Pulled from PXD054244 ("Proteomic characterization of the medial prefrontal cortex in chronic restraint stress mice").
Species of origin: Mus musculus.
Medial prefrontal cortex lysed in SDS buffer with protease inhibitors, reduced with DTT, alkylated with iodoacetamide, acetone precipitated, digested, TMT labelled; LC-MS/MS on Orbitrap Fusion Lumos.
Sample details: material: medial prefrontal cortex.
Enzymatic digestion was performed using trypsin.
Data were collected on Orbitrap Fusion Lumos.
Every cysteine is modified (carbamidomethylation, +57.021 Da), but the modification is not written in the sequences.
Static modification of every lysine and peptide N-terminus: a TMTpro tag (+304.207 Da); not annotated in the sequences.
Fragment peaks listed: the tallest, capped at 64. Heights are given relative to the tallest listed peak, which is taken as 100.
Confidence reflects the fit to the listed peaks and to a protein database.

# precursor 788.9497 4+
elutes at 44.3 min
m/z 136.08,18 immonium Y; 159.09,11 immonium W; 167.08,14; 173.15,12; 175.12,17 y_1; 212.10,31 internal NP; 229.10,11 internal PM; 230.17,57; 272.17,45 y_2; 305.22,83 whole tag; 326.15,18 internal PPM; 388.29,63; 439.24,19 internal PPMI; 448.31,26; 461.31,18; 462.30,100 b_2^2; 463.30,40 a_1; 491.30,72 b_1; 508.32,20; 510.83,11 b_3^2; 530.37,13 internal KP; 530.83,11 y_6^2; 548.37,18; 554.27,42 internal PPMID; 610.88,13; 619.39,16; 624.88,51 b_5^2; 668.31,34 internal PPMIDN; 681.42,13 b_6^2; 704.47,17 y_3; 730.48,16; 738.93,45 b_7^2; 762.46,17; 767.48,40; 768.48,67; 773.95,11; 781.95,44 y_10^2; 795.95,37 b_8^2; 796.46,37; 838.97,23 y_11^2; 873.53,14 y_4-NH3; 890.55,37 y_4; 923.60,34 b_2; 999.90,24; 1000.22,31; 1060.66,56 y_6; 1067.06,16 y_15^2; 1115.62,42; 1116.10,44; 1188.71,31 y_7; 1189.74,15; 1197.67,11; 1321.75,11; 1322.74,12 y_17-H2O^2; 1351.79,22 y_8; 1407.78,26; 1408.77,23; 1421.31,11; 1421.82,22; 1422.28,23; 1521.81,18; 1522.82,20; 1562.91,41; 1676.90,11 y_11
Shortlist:
- WKPPMIDNPNYQGIWKPR: firm
Mods: only the fixed ones
Chemical formula: C129[13C]21H229N31[15N]6O34S
Error: +3.9 ppm
Intensity explained: 56%
Backbone bonds with an ion: 14 of 17
Protein match: Calnexin (Canx, P35564)
Taxon: Mus musculus
Measured neutral mass: 3151.770 Da
Residues the ladder does not order: P4-M5, P9-N10, G13-I14